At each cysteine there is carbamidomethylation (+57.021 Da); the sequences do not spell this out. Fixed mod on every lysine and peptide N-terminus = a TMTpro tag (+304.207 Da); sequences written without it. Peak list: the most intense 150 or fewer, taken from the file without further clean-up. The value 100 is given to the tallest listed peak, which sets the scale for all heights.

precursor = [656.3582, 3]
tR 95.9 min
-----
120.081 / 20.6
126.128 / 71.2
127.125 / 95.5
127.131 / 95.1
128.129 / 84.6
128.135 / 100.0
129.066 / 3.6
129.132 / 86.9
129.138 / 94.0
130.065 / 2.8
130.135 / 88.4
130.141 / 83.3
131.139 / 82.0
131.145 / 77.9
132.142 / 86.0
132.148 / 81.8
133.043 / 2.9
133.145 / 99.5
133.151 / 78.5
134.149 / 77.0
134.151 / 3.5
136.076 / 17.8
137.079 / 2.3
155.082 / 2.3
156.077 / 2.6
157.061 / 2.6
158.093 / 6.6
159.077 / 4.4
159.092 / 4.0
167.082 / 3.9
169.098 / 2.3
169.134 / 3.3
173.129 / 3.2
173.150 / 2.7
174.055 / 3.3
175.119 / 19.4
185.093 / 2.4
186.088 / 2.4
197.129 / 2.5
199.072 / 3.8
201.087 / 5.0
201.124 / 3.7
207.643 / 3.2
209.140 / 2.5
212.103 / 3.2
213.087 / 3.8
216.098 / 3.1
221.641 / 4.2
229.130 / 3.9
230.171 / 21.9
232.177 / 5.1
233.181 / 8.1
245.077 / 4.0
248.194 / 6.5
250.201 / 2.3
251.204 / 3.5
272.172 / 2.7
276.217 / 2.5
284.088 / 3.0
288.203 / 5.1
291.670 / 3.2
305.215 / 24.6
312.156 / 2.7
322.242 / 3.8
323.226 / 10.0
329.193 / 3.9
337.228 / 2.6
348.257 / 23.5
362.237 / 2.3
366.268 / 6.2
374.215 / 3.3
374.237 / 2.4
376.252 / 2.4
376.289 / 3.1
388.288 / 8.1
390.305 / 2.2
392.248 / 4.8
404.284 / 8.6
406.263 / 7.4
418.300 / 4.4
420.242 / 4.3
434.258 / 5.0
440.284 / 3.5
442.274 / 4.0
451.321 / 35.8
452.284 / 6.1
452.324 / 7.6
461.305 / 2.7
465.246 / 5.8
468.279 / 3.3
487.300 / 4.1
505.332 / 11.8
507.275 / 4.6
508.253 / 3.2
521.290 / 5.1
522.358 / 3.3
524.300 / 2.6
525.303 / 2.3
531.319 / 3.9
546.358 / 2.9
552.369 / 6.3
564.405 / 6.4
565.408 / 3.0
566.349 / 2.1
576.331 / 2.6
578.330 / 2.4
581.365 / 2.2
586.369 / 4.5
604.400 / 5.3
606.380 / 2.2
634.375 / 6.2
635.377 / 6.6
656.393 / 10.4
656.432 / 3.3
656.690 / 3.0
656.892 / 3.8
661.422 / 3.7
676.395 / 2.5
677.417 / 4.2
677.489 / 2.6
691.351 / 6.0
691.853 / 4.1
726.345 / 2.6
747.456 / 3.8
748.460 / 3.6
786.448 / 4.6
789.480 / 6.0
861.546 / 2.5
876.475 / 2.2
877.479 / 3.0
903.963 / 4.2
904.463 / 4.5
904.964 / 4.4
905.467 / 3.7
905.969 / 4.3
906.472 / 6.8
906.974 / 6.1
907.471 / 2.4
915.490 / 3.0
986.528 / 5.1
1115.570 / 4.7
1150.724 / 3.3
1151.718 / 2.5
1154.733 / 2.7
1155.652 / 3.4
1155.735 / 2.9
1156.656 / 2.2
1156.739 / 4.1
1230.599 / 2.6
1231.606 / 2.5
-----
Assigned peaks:
mz,ion
126.128,tag reporter
127.125,tag reporter
127.131,tag reporter
128.129,tag reporter
128.135,tag reporter
129.132,tag reporter
129.138,tag reporter
130.135,tag reporter
130.141,tag reporter
131.139,tag reporter
131.145,tag reporter
132.142,tag reporter
132.148,tag reporter
133.145,tag reporter
133.151,tag reporter
134.149,tag reporter
134.151,tag reporter
136.076,immonium Y
137.079,immonium Y isotope
158.093,y1-NH3
175.119,y1
229.130,y2-NH3
305.215,tag ion
374.215,y4
440.284,a1
468.279,b1
487.300,y5
581.365,b2
586.369,y6
691.351,b9²⁺
691.853,b9²⁺ isotope
786.448,y8
915.490,y9
986.528,y10
1115.570,y11
1230.599,y12
1231.606,y12 isotope
Call: YLRDEAEAEVLGAAR (almost certain)
Modified residues: only the fixed ones | Error: +4.2 ppm | Explained intensity: 74% | Cleavages seen: 11 of 14 | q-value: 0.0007 | From protein: Polyprenol dehydrogenase (Dhrsx, A0A8J8YGQ6) | Residues: 292-306 | Protein's organism: Rattus norvegicus

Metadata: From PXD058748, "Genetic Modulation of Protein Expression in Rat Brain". The biological material was derived from Rattus norvegicus. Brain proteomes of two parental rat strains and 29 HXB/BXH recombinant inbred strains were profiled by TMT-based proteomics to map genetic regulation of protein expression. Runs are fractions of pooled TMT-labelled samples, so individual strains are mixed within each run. Experimental condition: material: whole brain. Digestion: trypsin. Recorded with HCD fragmentation (instrument: Orbitrap Fusion).